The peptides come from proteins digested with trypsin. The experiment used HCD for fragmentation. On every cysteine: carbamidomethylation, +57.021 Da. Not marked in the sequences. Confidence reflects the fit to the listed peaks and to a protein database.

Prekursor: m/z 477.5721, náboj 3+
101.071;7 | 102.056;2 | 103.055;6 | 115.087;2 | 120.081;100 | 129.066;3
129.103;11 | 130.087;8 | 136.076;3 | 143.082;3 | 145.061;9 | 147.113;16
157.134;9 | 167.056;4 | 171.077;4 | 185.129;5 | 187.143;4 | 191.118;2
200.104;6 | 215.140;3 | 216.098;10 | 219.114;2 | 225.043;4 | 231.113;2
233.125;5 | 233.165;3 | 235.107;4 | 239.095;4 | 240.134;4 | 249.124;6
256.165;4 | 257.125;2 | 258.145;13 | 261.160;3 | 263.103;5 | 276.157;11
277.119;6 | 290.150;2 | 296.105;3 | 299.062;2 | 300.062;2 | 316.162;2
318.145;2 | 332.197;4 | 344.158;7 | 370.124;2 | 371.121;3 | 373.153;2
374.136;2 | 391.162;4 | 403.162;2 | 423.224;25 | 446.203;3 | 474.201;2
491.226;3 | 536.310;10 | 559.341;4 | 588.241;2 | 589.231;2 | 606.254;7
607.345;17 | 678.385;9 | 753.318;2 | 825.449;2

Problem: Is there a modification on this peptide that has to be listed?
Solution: No modifications to list.

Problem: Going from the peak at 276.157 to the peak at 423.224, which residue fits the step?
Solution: Delta = 147.067; match: phenylalanine (F) (residue mass 147.068).

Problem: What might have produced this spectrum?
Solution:
#1 SGAQFDFAAIFEK (0.99)

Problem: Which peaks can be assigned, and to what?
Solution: imm. Q 101.07 | imm. E 102.06 | int AA-CO 115.09 | imm. F 120.08 | int GA 129.07 | y1-H2O 129.10 | y1-NH3 130.09 | int AA 143.08 | b2 145.06 | y1 147.11 | int AI-CO 157.13 | int AI 185.13 | int FA-CO 191.12 | int AQ 200.10 | b3 216.10 | int FA 219.11 | int IF-CO 233.17 | int FD-CO 235.11 | int FE-CO 249.12 | int AAI 256.17 | int GAQ 257.13 | y2-H2O 258.15 | int IF 261.16 | int FD 263.10 | y2 276.16 | int FE 277.12 | int FAA 290.15 | a4 316.16 | int AIF 332.20 | b4 344.16 | int QFD 391.16 | y3 423.22 | b5-NH3 474.20 | b5 491.23 | y4 536.31 | b6-H2O 588.24 | b6-NH3 589.23 | b6 606.25 | y5 607.35 | y6 678.39 | b7 753.32 | y7 825.45

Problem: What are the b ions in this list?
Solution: b2, b3, b4, b5, b6 and b7.

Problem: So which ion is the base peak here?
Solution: m/z: 120.081 | Ion: imm. F | Description: the immonium ion of phenylalanine

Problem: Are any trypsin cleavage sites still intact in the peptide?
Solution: Zero missed sites.

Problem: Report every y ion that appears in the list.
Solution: y1, y2, y3, y4, y5, y6 and y7.